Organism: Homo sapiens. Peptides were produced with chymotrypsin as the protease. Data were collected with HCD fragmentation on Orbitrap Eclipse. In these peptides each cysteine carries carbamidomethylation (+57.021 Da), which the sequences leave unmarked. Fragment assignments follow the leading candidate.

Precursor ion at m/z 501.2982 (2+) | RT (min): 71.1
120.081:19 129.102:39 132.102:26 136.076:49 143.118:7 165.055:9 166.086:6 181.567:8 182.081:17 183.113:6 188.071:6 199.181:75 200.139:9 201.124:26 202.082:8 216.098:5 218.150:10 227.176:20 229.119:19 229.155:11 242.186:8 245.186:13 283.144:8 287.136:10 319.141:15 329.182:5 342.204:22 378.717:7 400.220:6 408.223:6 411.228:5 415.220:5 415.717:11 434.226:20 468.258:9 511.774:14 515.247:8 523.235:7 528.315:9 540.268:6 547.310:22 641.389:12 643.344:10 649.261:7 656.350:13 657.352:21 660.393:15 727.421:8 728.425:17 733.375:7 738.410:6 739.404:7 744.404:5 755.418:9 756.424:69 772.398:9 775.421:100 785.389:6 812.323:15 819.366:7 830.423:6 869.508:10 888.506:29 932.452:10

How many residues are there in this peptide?
The peptide has 9 residues.

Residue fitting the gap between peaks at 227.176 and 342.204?
The spacing comes out at 115.028. That corresponds to aspartate (D), residue mass 115.027.

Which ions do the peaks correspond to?
218.15 [y(2)+ +AK], 434.23 [y(4)+ +SE], 547.31 [y(5)+ +L], 660.39 [y(6)+ +I], 775.42 [y(7)+ +D], 888.51 [y(8)+ +I], 227.18 [b(2)+ +II], 342.20 [b(3)+ +D], 129.10 [y(1)-H2O+], 200.14 [y(2)-H2O+], 201.12 [y(2)-NH3+], 329.18 [y(3)-H2O+], 199.18 [a(2)+]

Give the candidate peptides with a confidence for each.
IIDILSEAK
Reliability: 99%

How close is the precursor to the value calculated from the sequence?
The computed m/z is 501.2975; the error is therefore +1.4 ppm.

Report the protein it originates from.
ARF GTPase-activating protein GIT1 (GIT1, Q9Y2X7), residues 344 to 352.

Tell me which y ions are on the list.
y2, y4, y5, y6, y7 and y8.